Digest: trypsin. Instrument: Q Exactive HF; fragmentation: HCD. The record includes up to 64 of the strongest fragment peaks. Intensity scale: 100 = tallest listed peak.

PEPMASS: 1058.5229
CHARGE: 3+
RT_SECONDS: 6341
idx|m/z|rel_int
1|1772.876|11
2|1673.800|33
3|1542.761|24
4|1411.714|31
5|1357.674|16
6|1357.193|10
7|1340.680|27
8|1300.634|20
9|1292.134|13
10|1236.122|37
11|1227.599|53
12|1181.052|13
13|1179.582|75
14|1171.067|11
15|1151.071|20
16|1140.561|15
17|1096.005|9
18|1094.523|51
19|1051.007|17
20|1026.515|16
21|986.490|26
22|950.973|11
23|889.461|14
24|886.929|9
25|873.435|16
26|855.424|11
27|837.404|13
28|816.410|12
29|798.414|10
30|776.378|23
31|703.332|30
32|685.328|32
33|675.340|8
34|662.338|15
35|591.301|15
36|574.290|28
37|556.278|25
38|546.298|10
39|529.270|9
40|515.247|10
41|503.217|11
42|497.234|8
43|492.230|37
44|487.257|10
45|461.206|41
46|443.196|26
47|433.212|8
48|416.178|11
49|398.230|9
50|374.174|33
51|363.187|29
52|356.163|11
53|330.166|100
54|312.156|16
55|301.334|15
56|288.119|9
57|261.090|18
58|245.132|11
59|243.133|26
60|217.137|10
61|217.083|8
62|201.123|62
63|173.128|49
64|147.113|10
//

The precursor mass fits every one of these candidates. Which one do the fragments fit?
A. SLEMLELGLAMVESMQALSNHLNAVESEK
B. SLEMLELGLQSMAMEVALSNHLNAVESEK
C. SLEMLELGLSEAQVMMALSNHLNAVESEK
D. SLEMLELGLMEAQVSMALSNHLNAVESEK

Option: C; peptide: SLEMLELGLSEAQVMMALSNHLNAVESEK.

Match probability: 0.99
Identified fragments:
- 330.166: b(3)+
- 1179.582: y(22)++
- 201.123: b(2)+
- 1227.599: y(11)+
- 1094.523: y(20)++
- 173.128: a(2)+
- 461.206: b(4)+
- 1236.122: y(23)++
- 492.230: y(4)+
- 374.174: internal LEM
- 1673.800: y(15)+
- 685.328: b(6)-H2O+
- 1411.714: y(13)+
- 703.332: b(6)+
- 363.187: y(3)+
- 574.290: b(5)+
- 1340.680: y(12)+
- 986.490: y(18)++
- 443.196: b(4)-H2O+
- 243.133: internal LE
- 556.278: b(5)-H2O+
- 1542.761: y(14)+
- 776.378: y(7)+
- 1151.071: y(21)++
- 1300.634: y(24)++
- 261.090: internal EM
- 1051.007: y(19)++
- 1026.515: y(9)+
- 312.156: b(3)-H2O+
- 873.435: b(8)+
- 591.301: y(5)+
- 1140.561: y(10)+
- 662.338: y(6)+
- 889.461: y(8)+
- 1292.134: b(24)++
- 837.404: y(15)++
- 816.410: b(7)+
- 1772.876: y(16)+
- 1171.067: y(22)-NH3++
- 503.217: internal EMLE
- 245.132: internal ML
- 356.163: internal LEM-H2O
- 416.178: internal SEAQ
- 855.424: b(8)-H2O+
- 950.973: y(17)++
- 217.137: internal ML-CO
- 546.298: a(5)+
- 1357.193: y(25)++
- 147.113: y(1)+
- 487.257: internal LEML
- 798.414: b(7)-H2O+
- 886.929: y(16)++
- 288.119: internal SEA
- 217.083: internal SE
- 675.340: a(6)+
- 433.212: a(4)+